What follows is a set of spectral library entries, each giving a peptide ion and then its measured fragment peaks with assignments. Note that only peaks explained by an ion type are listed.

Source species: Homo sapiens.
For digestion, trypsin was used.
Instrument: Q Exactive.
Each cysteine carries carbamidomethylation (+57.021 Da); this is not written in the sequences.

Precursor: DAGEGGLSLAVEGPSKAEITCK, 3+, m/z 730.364
	147.112 <0.114> y1
	159.076 <0.676> a2
	187.071 <1.000> b2
	201.123 <0.111> internal LS
	244.092 <0.532> b3
	272.158 <0.105> internal SLA
	307.142 <0.199> y2
	408.189 <0.260> y3
	521.274 <0.098> y4
	545.779 <0.111> y10++
	610.304 <0.097> y11++
	659.836 <0.105> y12++
	695.355 <0.226> y13++
	721.351 <0.122> y6
	751.896 <0.104> y14++
	752.397 <0.128> y14++ iso1
	795.411 <0.354> y15++
	880.460 <0.110> y17++
	908.975 <0.427> y18++
	1002.007 <0.158> y20++
	1033.540 <0.247> y9
	1090.554 <0.430> y10
	1219.595 <0.328> y11
	1318.666 <0.184> y12
	1389.701 <0.167> y13
Match confidence: very strong, 99%